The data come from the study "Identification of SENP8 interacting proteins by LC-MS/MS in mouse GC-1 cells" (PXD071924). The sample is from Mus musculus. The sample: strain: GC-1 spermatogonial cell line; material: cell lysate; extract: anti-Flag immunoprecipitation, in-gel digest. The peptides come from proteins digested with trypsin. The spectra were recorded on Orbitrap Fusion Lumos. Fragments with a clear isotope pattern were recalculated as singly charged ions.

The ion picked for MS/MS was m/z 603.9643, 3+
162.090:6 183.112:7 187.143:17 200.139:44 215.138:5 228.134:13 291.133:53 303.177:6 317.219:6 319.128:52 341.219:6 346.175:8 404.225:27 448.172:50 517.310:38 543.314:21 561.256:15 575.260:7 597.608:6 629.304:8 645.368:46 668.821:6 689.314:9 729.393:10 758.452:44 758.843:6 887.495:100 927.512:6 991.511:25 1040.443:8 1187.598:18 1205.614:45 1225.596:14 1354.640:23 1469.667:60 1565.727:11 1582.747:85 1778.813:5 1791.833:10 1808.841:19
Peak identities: [(317.219, "y3 +GLK"), (543.314, "y5 +PE"), (729.393, "y6 +W"), (1225.596, "y11"), (1354.640, "y12 +E"), (1469.667, "y13 +D"), (1582.747, "y14 +I"), (228.134, "b2 +NL"), (341.219, "b3 +I"), (668.821, "y12-H2O^2"), (1565.727, "y14-NH3"), (200.139, "a2")]
Sequence: NLIDESGTNHWPEGLK (fairly high, 90%)
Molecular formula: C79H120N22O27; Calculated monoisotopic mass: 1808.8693 Da; Explained intensity: 31%; Protein: Ran-binding protein 6 (Ranbp6, Q8BIV3); Position in protein: 127-142; Taxon: Mus musculus; Residues the ladder does not order: N1-L2, S6-H10, P12-E13, G14-K16